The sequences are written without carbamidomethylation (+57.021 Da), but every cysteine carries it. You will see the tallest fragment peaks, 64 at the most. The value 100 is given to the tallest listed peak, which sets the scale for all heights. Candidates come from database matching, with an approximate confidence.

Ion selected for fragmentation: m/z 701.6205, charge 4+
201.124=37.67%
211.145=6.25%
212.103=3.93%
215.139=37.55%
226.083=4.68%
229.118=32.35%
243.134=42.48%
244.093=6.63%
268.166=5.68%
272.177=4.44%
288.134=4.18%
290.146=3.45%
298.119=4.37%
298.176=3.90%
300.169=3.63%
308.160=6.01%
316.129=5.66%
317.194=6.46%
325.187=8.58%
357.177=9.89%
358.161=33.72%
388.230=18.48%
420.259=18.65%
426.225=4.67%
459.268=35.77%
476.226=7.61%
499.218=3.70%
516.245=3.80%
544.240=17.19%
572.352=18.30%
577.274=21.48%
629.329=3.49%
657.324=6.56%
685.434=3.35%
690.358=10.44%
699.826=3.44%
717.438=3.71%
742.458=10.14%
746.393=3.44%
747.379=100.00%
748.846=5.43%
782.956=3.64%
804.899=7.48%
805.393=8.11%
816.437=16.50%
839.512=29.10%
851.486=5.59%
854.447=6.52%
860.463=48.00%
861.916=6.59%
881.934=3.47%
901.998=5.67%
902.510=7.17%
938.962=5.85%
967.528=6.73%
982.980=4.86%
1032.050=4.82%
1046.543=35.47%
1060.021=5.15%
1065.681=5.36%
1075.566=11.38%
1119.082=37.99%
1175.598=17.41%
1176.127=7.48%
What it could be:
1) IENPISSEMTHMRPDLLPGLLAAAAR: near certain
Formula: C121H203N35O37S2
Calculated mass: 2802.4521 Da
Precursor error: +0.3 ppm
Explained intensity: 50%
Protein's organism: Paracoccus denitrificans
Precursor neutral mass: 2802.453 Da
Residues the ladder does not order: I1-E2, P4-I5, M9-T10, R13-D15, A24-R26
Fragment annotation:
201.124=37.67% internal IS
211.145=6.25% internal PI
212.103=3.93% internal NP
215.139=37.55% a2+
226.083=4.68% internal EN-H2O
229.118=32.35% ?
243.134=42.48% b2+
244.093=6.63% internal EN
268.166=5.68% internal LPG
272.177=4.44% ?
288.134=4.18% ?
290.146=3.45% ?
298.119=4.37% ?
298.176=3.90% internal PIS
300.169=3.63% y3-NH3+
308.160=6.01% ?
316.129=5.66% ?
317.194=6.46% y3+
325.187=8.58% internal NPI
357.177=9.89% b3+
358.161=33.72% ?
388.230=18.48% y4+
420.259=18.65% y9++
426.225=4.67% ?
459.268=35.77% y5+
476.226=7.61% ?
499.218=3.70% ?
516.245=3.80% ?
544.240=17.19% ?
572.352=18.30% y6+
577.274=21.48% ?
629.329=3.49% ?
657.324=6.56% ?
685.434=3.35% y7+
690.358=10.44% ?
699.826=3.44% ?
717.438=3.71% y14++
742.458=10.14% y8+
746.393=3.44% y21+++
747.379=100.00% ?
748.846=5.43% ?
782.956=3.64% y15++
804.899=7.48% ?
805.393=8.11% ?
816.437=16.50% y23+++
839.512=29.10% y9+
851.486=5.59% y16++
854.447=6.52% y24+++
860.463=48.00% ?
861.916=6.59% ?
881.934=3.47% ?
901.998=5.67% ?
902.510=7.17% ?
938.962=5.85% ?
967.528=6.73% y18++
982.980=4.86% b17++
1032.050=4.82% y19++
1046.543=35.47% ?
1060.021=5.15% b19++
1065.681=5.36% y11+
1075.566=11.38% y20++
1119.082=37.99% y21++
1175.598=17.41% ?
1176.127=7.48% ?
Likely co-fragmented peptide: DLEWLGLTWDR, charge 2, m/z 702.35; its peaks: b2+ 229.118, y2+ 290.146, b3+ 358.161, y3+ 476.226, b4+ 544.240, y4+ 577.274, b5+ 657.324, y5+ 690.358, y6+ 747.379, y7+ 860.463, y8+ 1046.543

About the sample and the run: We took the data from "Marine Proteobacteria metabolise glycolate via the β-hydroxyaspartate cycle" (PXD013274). The sample material stems from Paracoccus denitrificans PD1222. The sample: strain: PD1222; material: cells; time: mid-exponential phase; extract: SDS lysate, tryptic peptides (SP3). Digestion was done with trypsin. Source instrument: Q Exactive.